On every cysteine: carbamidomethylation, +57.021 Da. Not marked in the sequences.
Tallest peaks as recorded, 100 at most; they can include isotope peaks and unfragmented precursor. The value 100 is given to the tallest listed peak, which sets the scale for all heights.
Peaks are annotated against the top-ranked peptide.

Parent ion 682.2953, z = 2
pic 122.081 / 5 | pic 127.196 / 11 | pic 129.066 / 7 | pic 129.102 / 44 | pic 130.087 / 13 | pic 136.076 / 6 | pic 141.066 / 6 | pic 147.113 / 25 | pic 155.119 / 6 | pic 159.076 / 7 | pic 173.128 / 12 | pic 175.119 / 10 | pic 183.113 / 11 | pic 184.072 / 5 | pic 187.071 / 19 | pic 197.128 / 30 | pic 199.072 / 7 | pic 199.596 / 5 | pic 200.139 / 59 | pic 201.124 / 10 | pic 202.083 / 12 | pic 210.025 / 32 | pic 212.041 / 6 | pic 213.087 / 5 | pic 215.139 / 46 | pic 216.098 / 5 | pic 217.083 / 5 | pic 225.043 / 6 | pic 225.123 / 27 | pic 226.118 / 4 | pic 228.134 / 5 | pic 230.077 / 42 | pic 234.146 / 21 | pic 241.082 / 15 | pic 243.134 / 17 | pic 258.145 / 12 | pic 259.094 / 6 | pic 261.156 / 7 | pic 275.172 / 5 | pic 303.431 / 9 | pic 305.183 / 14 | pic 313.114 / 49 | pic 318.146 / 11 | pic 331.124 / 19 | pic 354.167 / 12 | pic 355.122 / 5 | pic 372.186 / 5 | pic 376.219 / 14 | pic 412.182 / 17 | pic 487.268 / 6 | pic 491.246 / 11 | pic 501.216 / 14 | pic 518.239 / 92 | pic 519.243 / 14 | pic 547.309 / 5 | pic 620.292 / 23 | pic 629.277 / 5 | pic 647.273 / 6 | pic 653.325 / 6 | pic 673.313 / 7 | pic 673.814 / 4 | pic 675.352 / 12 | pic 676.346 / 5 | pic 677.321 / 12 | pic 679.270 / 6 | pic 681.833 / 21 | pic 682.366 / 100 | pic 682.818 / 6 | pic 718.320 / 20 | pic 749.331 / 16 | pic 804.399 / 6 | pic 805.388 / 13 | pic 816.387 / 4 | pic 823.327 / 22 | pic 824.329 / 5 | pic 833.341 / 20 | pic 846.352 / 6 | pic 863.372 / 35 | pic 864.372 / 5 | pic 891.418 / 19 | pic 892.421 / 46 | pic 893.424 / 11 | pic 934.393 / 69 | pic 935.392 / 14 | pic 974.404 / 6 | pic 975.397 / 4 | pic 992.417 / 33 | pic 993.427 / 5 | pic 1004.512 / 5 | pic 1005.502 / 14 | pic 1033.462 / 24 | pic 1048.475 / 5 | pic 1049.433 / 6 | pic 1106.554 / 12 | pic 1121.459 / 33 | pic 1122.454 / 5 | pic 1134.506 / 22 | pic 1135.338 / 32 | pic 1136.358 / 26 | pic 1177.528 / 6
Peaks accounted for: y1 +K (147.113) | y2 +S (234.146) | y3 +A (305.183) | y4 +A (376.219) | y5 +D (491.246) | y6 +E (620.292) | y7 +E (749.331) | y8 +N (863.372) | y9 +E (992.417) | y10 +E (1121.459) | b2 +EL (243.134) | b4 +EE (501.216) | y1-H2O (129.102) | y1-NH3 (130.087) | y8-NH3 (846.352) | y9-H2O (974.404) | b2-H2O (225.123) | b3-H2O (354.167) | a2 (215.139) | y8 13C (864.372) | y9 13C (993.427) | y10 13C (1122.454)
Assignment: ELEENEEDAASK - 99%
Modified residues: none
Elemental formula: C54H86N14O27
Intensity explained: 26%
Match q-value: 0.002
Measured neutral mass: 1362.576 Da
Order taken from the database: E1-L2

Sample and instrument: The digest was prepared with trypsin. Fragmentation method: HCD.